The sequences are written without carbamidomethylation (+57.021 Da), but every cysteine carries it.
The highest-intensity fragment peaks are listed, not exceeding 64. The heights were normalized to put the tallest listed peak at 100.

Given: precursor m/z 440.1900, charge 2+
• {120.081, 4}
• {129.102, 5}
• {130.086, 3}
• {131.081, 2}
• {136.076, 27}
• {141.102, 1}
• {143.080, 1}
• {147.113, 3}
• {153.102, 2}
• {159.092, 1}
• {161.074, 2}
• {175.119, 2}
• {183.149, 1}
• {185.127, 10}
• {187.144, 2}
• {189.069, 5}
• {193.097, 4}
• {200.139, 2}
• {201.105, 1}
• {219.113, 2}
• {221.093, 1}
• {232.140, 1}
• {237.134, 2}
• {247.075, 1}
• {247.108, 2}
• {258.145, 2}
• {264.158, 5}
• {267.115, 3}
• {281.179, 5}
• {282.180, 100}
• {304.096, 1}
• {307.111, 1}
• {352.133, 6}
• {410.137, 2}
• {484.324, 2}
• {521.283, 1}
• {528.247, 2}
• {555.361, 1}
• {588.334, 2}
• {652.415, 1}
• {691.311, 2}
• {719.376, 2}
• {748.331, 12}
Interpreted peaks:
282.180 → y2
136.076 → Imm-Y
748.331 → y6
185.127 → y1
352.133 → b3
189.069 → b2
193.097 → GY-CO internal
691.311 → y5
161.074 → a2
528.247 → y4
410.137 → YMD internal
247.075 → MD internal
221.093 → GY internal
Candidate sequences: {"MGYMDPR(+10.01)": "very high, 99%"}
Share of listed intensity explained: 74%; Bonds covered: 5 of 6; Protein: Splicing factor, proline- and glutamine-rich (SFPQ, P23246); Residues: 600-606

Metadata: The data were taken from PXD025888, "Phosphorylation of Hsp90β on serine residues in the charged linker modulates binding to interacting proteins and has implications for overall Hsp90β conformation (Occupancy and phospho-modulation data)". Organism(s): Homo sapiens. Recorded on Orbitrap Fusion.